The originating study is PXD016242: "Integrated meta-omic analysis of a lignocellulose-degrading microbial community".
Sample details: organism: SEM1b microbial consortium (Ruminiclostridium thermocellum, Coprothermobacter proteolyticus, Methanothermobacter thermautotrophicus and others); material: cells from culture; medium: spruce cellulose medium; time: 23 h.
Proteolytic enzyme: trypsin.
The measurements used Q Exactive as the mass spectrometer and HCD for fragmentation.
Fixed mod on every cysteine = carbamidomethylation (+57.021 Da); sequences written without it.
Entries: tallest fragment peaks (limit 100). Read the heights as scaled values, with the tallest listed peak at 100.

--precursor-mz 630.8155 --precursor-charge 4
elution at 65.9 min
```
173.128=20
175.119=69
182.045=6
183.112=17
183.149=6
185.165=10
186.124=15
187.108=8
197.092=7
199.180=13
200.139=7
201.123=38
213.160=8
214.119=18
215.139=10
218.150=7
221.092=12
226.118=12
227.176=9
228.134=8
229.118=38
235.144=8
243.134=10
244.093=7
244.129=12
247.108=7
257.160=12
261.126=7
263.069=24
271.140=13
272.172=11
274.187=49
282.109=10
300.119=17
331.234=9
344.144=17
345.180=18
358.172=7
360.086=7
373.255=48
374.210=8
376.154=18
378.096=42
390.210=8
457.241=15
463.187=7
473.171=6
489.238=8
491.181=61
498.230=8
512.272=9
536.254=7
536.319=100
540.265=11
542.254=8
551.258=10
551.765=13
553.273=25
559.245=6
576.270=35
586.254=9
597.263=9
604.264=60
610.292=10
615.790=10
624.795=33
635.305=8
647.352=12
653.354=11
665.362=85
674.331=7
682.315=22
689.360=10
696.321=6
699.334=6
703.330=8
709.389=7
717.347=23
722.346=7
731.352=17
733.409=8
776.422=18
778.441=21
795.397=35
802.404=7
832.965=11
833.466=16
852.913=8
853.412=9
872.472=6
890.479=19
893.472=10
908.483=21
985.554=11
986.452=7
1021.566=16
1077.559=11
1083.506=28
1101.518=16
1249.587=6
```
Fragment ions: 175.12 = y(1); 274.19 = y(2); 373.26 = y(3); 536.32 = y(4); 665.36 = y(5); 778.44 = y(6); 1101.52 = y(9); 551.26 = y(9)++; 624.80 = y(10)++; 674.33 = y(11)++; 731.35 = y(12)++; 852.91 = y(15)++; 229.12 = b(2); 344.14 = b(3); 491.18 = b(4); 604.26 = b(5); 717.35 = b(6); 257.16 = y(2)-NH3; 647.35 = y(5)-H2O; 986.45 = y(8)-H2O; 1083.51 = y(9)-H2O; 542.25 = y(9)-H2O++; 615.79 = y(10)-H2O++; 722.35 = y(12)-H2O++; 473.17 = b(4)-H2O; 540.27 = b(5)-CH4SO; 586.25 = b(5)-H2O; 653.35 = b(6)-CH4SO; 699.33 = b(6)-H2O; 201.12 = a(2); 463.19 = a(4); 576.27 = a(5); 185.17 = internal IV-CO; 186.12 = internal VN-CO; 187.11 = internal VS; 199.18 = internal LI-CO; 213.16 = internal IV; 214.12 = internal VN; 215.14 = internal IE-CO; 226.12 = internal VSG-H2O; 227.18 = internal LI; 243.13 = internal IE; 244.13 = internal VSG; 261.13 = internal M[Oxidation]L; 263.07 = internal DM[Oxidation]; 271.14 = internal GVN; 358.17 = internal SGVN; 374.21 = internal M[Oxidation]LI; 376.15 = internal DM[Oxidation]L; 378.10 = internal DDM[Oxidation]; 489.24 = internal DM[Oxidation]LI; 551.77 = y(9)++ iso1; 853.41 = y(15)++ iso1
Plausible peptides: {"LDDM[Oxidation]LIVSGVNVFPSDIEYVVR and an aluminium ion in place of three protons (+23.958 Da), position not fixed by the fragments": 0.90}
Source protein: Phenylacetate--CoA ligase (Cthe_2792, A3DJ62); Residues: 335-356; Taxon: Acetivibrio thermocellus